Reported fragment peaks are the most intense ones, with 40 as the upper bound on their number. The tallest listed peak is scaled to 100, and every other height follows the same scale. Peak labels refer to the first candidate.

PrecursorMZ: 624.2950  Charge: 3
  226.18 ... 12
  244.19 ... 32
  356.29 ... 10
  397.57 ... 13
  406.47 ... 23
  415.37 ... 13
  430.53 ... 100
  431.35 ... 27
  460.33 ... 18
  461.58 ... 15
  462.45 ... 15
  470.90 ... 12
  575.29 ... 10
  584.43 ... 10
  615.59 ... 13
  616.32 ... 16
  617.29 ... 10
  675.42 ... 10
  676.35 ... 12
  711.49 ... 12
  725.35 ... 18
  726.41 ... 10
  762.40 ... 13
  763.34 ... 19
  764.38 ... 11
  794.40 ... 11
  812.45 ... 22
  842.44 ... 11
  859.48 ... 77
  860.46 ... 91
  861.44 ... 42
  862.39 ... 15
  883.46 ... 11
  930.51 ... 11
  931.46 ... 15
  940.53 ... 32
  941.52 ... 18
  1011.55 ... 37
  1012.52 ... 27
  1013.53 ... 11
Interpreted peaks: no assignments
Peptide call: no confident match
Neutral mass: 1869.863 Da

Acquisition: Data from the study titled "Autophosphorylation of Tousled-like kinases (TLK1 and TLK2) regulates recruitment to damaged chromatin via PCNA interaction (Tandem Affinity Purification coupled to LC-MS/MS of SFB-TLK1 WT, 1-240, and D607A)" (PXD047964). In terms of species, the sample is from Homo sapiens. Conditions of this sample: strain: HEK293T; material: cells; treatment: tandem affinity purification with SFB-TLK1 bait; extract: streptavidin and S-protein affinity purified complexes. The digesting enzyme was trypsin. Data were collected on Orbitrap Fusion Lumos. Fragment masses are of low resolution, good to about 0.5 m/z.